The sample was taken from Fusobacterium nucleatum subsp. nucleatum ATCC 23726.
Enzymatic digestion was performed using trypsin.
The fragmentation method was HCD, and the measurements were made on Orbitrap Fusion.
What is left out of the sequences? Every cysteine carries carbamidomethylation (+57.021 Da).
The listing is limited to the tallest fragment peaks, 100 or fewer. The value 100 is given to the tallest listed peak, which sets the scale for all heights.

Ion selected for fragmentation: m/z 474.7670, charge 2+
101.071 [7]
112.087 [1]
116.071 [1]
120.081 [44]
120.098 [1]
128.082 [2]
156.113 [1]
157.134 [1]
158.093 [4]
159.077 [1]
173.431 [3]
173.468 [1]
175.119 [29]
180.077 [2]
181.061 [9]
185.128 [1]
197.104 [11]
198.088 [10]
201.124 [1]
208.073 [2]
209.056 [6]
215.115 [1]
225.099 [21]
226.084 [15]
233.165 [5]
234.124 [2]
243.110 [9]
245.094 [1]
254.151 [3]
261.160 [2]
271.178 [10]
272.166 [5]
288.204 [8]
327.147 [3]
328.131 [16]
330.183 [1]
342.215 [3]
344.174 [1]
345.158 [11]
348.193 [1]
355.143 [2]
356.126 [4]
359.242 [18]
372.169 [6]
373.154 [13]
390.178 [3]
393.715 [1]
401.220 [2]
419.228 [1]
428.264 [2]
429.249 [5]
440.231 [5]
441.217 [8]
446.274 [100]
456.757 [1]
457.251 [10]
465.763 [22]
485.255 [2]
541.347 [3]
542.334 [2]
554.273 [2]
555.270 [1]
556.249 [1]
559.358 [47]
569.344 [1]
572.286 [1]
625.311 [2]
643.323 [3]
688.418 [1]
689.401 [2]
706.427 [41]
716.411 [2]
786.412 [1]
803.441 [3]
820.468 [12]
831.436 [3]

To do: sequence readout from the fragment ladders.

Precursor record: m/z 474.7670 | charge 2+ | neutral mass 947.519 Da.

y series | from C-terminus | start H2O + H+ (19.018):
y1 175.119: +156.101 = R
y2 288.204: +113.085 = L/I
y3 359.242: +71.038 = A
y4 446.274: +87.032 = S
y5 559.358: +113.084 = L/I
y6 706.427: +147.069 = F
y7 820.468: +114.041 = N
Going from the last y ion to the whole peptide (MH+): 128.06 = Q

Starting from a proton (1.007), the b series reads from the N-terminus:
b2 243.110: +242.103 = a gap that may be N + Q (this step gives no order)
b3 390.178: +147.068 = F

We match the spectrum to QNFLSAIR, calculated mass 947.519 Da. Caveat: nothing in these steps tells L from I.

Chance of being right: 99%
Identified fragments:
175.12	y1
288.20	y2
359.24	y3
446.27	y4
559.36	y5
706.43	y6
820.47	y7
243.11	b2
390.18	b3
158.09	y1-NH3
271.18	y2-NH3
342.22	y3-NH3
428.26	y4-H2O
429.25	y4-NH3
541.35	y5-H2O
542.33	y5-NH3
688.42	y6-H2O
689.40	y6-NH3
803.44	y7-NH3
225.10	b2-H2O
226.08	b2-NH3
372.17	b3-H2O
373.15	b3-NH3
485.26	b4-H2O
572.29	b5-H2O
643.32	b6-H2O
101.07	a1
215.12	a2
465.76	precursor-H2O^2
157.13	int. AI-CO
159.08	int. SA
185.13	int. AI
201.12	int. LS
233.17	int. FL-CO
261.16	int. FL
330.18	int. FLS-H2O
348.19	int. FLS
419.23	int. FLSA
112.09	imm. R-NH3
120.08	imm. F